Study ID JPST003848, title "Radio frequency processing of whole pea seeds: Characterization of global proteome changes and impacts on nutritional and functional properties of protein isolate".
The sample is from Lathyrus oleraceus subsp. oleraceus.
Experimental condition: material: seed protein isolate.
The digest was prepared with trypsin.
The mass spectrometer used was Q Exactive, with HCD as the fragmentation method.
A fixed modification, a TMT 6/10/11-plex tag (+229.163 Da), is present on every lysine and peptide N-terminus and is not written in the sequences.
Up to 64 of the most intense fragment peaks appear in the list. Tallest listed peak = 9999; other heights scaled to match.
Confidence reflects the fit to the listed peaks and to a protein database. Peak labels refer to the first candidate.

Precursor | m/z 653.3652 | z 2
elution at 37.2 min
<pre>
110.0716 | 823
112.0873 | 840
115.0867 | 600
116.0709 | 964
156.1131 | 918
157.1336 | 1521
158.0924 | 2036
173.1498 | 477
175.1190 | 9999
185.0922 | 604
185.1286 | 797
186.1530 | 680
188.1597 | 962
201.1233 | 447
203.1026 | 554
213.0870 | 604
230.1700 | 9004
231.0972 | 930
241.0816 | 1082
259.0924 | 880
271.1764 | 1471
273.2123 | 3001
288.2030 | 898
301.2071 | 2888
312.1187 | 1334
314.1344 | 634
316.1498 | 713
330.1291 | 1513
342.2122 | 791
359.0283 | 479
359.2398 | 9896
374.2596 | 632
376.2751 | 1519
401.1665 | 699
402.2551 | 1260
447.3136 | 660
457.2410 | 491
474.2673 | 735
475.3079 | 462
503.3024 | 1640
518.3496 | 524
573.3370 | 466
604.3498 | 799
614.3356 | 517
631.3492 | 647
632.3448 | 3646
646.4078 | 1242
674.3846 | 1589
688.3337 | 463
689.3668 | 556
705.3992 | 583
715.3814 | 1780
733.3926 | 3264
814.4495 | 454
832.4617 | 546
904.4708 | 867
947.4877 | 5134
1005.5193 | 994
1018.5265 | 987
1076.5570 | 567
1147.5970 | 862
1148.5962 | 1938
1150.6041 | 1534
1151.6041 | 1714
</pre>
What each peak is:
112.0873: Imm-R-NH3
157.1336: int. AL-CO
158.0924: y1-NH3
175.1190: y1
185.0922: int. TT-H2O
185.1286: int. AL
201.1233: int. TV
203.1026: int. TT
213.0870: int. TE-H2O
230.1700: tag ion
231.0972: int. TE
271.1764: y2-NH3
273.2123: a1
288.2030: y2
301.2071: b1
316.1498: int. TVD
342.2122: y3-NH3
359.2398: y3
374.2596: a2
402.2551: b2
457.2410: y4-NH3
474.2673: y4
475.3079: a3
503.3024: b3
573.3370: y5
604.3498: a4
614.3356: b4-H2O
632.3448: b4
674.3846: y6
705.3992: a5
715.3814: b5-H2O
733.3926: b5
814.4495: b6-H2O
832.4617: b6
904.4708: y8
947.4877: b7
1005.5193: y9
1018.5265: b8
Top hit: ATTETVDALR (confidence 0.99)
Mods: only the fixed ones
Elemental formula: C52[13C]4H97N14[15N]O20
Calculated monoisotopic mass: 1304.7139 Da
Share of listed intensity explained: 75%
Cleavages seen: 9 of 9
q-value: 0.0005
Measured neutral mass: 1304.716 Da